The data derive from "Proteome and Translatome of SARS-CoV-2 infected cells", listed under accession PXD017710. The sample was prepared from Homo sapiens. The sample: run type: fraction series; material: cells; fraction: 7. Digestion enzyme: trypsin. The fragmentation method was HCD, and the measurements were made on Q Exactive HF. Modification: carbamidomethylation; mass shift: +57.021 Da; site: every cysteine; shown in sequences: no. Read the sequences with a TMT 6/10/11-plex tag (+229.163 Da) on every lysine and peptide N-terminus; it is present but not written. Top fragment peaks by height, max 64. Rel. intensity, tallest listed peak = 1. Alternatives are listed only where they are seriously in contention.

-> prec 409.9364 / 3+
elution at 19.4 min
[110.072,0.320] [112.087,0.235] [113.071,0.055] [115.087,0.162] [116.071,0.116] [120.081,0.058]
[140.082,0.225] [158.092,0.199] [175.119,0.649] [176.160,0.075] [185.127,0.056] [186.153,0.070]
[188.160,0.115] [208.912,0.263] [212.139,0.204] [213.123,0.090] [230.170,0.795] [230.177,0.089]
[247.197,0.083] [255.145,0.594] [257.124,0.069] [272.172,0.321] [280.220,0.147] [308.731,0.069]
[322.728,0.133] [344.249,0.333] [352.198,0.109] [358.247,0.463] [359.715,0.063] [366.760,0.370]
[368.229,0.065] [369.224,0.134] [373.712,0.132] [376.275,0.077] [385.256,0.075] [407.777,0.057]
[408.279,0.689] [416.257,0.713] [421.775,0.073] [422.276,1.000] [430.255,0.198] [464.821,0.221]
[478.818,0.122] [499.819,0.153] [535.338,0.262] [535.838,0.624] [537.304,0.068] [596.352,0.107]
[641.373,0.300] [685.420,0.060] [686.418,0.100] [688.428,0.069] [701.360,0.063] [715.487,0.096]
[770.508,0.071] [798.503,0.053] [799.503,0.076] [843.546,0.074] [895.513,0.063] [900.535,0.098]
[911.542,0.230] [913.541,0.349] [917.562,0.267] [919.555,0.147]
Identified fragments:
ion	m/z
R-NH3 immonium	112.087
y_1-NH3	158.092
y_1	175.119
whole tag	230.170
y_2-NH3	255.145
int(GAQ)	257.124
y_2	272.172
b_2²⁺	322.728
b_3²⁺	358.247
y_3-NH3	368.229
y_3	385.256
b_4²⁺	422.276
b_5²⁺	478.818
y_6	641.373
b_3	715.487
b_4	843.546
Ranked matches:
- KGAQLPR | very high
PTMs: only the fixed ones | Elemental formula: C49[13C]8H100N14[15N]2O13 | Theoretical neutral mass: 1226.7865 Da | Intensity explained: 39% | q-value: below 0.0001 | Organism: Homo sapiens | Neutral mass: 1226.787 Da | Order not shown by the fragments: none